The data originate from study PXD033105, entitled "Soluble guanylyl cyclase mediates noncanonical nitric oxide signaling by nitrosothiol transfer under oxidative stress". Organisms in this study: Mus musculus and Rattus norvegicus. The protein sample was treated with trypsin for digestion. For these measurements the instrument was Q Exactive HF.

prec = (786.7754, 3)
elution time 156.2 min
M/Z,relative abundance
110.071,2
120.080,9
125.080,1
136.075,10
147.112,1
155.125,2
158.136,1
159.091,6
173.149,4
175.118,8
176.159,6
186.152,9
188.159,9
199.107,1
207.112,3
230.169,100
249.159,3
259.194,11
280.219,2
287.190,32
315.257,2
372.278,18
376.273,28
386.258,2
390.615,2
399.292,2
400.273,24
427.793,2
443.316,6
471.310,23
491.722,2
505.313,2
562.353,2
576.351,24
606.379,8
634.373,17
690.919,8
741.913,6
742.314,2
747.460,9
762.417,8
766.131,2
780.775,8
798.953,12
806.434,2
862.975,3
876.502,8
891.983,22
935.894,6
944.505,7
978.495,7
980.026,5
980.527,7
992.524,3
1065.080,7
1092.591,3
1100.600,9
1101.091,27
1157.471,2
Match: (+229.16)-GIAYIEFK(+229.16)SEADAEK(+229.16)
P(correct): 0.99
Monoisotopic mass: 2357.3087 Da | Mass error: -1.8 ppm | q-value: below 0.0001
Assigned peaks: whole tag at 230.169, b1 at 287.190, y1 at 376.273, y3 at 576.351, b2 at 400.273, b3 at 471.310, b12²⁺ at 891.983, a2 at 372.278, b4 at 634.373, b10²⁺ at 798.953, a1 at 259.194, imm. Y at 136.075, imm. F at 120.080, b5 at 747.460, b6 at 876.502, a4 at 606.379, y5 at 762.417, precursor-H2O³⁺ at 780.775, b8²⁺ at 690.919, y12²⁺ at 944.505, y13²⁺ isotope at 980.527, y7 at 978.495, y9²⁺ at 741.913, a3 at 443.316, y13²⁺ at 980.026, y11²⁺ at 862.975, y10²⁺ at 806.434, y2 at 505.313